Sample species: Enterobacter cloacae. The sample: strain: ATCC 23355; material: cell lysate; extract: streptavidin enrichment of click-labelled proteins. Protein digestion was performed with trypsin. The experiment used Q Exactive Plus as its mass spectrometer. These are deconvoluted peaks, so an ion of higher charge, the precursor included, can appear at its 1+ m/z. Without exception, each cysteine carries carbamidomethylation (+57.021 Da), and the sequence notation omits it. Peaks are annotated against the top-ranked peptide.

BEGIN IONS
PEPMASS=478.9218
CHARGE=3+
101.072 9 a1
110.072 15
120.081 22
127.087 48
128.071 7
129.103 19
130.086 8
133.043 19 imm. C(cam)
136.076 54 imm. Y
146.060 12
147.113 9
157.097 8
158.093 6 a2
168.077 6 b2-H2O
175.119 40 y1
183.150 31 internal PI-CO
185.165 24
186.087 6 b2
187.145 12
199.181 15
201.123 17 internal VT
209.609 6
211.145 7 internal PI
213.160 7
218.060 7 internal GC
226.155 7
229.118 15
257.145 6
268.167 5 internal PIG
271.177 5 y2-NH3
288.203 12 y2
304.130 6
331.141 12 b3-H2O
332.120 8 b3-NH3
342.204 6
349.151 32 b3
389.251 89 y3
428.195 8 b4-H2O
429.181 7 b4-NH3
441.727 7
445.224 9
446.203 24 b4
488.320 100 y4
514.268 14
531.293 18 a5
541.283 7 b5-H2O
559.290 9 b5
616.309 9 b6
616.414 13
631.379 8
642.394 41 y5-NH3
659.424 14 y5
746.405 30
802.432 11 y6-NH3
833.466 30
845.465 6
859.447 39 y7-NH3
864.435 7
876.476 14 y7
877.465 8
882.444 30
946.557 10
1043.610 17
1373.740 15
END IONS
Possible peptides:
- QGYPIGCK[Carbamyl]VTLR [high]
Mods: carbamylation on K8; Formula: C62H103N19O18S; Matched intensity: 59%; Bond coverage: 10 of 11; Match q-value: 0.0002; From protein: Large ribosomal subunit protein uL5 (rplE, A0A0M7J699); Protein positions: 81-92; Precursor neutral mass: 1433.744 Da